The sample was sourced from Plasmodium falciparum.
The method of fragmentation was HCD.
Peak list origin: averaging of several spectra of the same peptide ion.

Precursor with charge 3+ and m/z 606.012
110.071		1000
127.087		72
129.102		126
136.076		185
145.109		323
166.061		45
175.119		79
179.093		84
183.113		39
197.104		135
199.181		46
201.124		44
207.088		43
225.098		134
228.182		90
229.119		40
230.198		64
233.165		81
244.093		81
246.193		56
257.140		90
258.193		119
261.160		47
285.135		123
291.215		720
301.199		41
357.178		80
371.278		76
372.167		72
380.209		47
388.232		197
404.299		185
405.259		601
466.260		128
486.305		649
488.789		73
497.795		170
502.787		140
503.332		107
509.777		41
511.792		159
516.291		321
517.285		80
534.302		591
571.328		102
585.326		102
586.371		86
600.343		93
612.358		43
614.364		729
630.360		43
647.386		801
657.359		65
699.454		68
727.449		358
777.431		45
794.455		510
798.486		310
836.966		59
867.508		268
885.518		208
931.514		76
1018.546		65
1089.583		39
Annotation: 291.215 y(1), 405.259 y(2), 534.302 y(3), 647.386 y(4), 794.455 y(5), 931.514 y(6), 466.260 y(6)^2, 1018.546 y(7), 509.777 y(7)^2, 1089.583 y(8), 258.193 b(1), 371.278 b(2), 486.305 b(3), 614.364 b(4), 727.449 b(5), 798.486 b(6), 885.518 b(7), 511.792 b(8)^2, 585.326 b(9)^2, 388.232 y(2)-NH3, 516.291 y(3)-H2O, 630.360 y(4)-NH3, 777.431 y(5)-NH3, 657.359 y(10)-NH3^2, 867.508 b(7)-H2O, 502.787 b(8)-H2O^2, 230.198 a(1), 586.371 a(4), 699.454 a(5), 600.343 p-NH3^3, 197.104 int. SH-CO, 201.124 int. LD-CO, 207.088 int. SH-H2O, 225.098 int. SH, 229.119 int. LD, 233.165 int. FI-CO, 244.093 int. DQ, 257.140 int. HF-CO, 261.160 int. FI, 285.135 int. HF, 357.178 int. LDQ, 372.167 int. SHF, 110.071 imm. H, 145.109 whole tag, 517.285 y(3)-H2O+i
Rank 1: [iTRAQ4plex]-LLDQLASHFIENK[iTRAQ4plex]
Chance of being right: 99%
Modifications: an iTRAQ 4-plex tag on the N-terminus and an iTRAQ 4-plex tag on K13
Share of listed intensity explained: 86%
Bond coverage: 12 of 12
Residues whose order the peaks leave open: none